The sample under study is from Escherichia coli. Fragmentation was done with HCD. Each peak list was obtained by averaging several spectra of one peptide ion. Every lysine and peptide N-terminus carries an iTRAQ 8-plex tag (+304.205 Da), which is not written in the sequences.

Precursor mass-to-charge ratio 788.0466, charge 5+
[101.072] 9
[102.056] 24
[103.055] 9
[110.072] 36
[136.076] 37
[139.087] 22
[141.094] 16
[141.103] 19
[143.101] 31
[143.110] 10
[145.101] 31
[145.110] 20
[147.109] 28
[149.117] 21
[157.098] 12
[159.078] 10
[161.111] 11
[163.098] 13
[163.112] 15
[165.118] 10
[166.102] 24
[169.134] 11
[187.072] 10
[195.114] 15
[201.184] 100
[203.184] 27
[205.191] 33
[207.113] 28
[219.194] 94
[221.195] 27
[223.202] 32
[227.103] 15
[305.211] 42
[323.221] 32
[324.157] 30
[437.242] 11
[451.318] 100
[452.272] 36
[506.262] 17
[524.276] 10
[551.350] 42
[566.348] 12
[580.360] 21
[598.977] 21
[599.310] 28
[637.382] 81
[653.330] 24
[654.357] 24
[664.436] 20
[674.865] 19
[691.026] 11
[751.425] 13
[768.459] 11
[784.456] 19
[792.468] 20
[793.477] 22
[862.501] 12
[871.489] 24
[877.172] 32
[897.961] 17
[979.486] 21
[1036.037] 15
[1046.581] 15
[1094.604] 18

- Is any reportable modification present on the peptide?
  Yes, it bears deamidation on N7.

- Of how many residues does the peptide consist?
  Residues: 25.

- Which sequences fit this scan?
  FVLESVN(+0.98)GKPVTSDKNPPEISFGEK
Certainty: near certain

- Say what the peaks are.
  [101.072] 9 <?>
[102.056] 24 <E immonium>
[103.055] 9 <?>
[110.072] 36 <?>
[136.076] 37 <?>
[139.087] 22 <?>
[141.094] 16 <?>
[141.103] 19 <?>
[143.101] 31 <?>
[143.110] 10 <?>
[145.101] 31 <?>
[145.110] 20 <?>
[147.109] 28 <?>
[149.117] 21 <?>
[157.098] 12 <?>
[159.078] 10 <?>
[161.111] 11 <?>
[163.098] 13 <?>
[163.112] 15 <?>
[165.118] 10 <?>
[166.102] 24 <?>
[169.134] 11 <?>
[187.072] 10 <?>
[195.114] 15 <?>
[201.184] 100 <?>
[203.184] 27 <?>
[205.191] 33 <?>
[207.113] 28 <?>
[219.194] 94 <?>
[221.195] 27 <?>
[223.202] 32 <?>
[227.103] 15 <?>
[305.211] 42 <tag ion>
[323.221] 32 <?>
[324.157] 30 <int(PPE)>
[437.242] 11 <int(PPEI)>
[451.318] 100 <y1>
[452.272] 36 <?>
[506.262] 17 <?>
[524.276] 10 <int(PPEIS)>
[551.350] 42 <b2>
[566.348] 12 <?>
[580.360] 21 <y2>
[598.977] 21 <?>
[599.310] 28 <?>
[637.382] 81 <y3>
[653.330] 24 <?>
[654.357] 24 <y9 2+>
[664.436] 20 <b3>
[674.865] 19 <?>
[691.026] 11 <?>
[751.425] 13 <?>
[768.459] 11 <?>
[784.456] 19 <y4>
[792.468] 20 <b9 2+>
[793.477] 22 <b4>
[862.501] 12 <b5-H2O>
[871.489] 24 <y5>
[877.172] 32 <b16 3+>
[897.961] 17 <?>
[979.486] 21 <?>
[1036.037] 15 <?>
[1046.581] 15 <?>
[1094.604] 18 <b7>